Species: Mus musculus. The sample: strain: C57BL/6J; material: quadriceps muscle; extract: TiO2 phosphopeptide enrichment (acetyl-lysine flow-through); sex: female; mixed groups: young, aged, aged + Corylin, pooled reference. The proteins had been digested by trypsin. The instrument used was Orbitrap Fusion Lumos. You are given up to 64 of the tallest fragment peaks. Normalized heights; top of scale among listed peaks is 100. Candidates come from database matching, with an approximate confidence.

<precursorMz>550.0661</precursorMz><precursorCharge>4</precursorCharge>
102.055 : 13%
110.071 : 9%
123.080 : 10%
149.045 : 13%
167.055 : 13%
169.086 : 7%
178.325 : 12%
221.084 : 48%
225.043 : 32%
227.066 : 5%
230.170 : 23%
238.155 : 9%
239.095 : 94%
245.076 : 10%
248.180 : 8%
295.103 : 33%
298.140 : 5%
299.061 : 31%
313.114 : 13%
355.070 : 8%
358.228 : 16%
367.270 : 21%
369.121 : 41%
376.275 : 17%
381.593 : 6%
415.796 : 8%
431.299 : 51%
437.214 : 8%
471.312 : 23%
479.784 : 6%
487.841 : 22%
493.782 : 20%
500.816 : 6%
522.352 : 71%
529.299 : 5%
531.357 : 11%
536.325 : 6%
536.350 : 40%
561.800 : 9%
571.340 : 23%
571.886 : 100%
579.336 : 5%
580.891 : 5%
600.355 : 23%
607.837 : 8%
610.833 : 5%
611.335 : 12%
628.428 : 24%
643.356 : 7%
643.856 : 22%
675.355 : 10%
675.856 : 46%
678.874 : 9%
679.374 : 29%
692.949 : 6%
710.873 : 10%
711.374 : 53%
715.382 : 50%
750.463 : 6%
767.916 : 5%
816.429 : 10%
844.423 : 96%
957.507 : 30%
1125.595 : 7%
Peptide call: (+229.16)-QLEDELVS(+79.97)LQK(+229.16)K(+229.16)
Estimated confidence: secure
Calculated mass: 2196.2375 Da | Bonds covered: 11 of 11 | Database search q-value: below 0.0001 | Organism: Mus musculus | Measured neutral mass: 2196.235 Da | Order not fixed by the main ion series: none
Explained peaks: 376.28 y1, 367.27 y2++, 431.30 y3++, 487.84 y4++, 571.34 y5++, 358.23 b1, 471.31 b2, 600.36 b3, 715.38 b4, 844.42 b5, 957.51 b6, 522.35 y5-H3PO4++, 571.89 y6-H3PO4++, 628.43 y7-H3PO4++, 692.95 y8-H3PO4++, 750.46 y9-H3PO4++, 1125.60 b8-H3PO4, 816.43 a5, 227.07 internal ED-H2O, 245.08 internal ED, 102.06 E immonium, 230.17 intact tag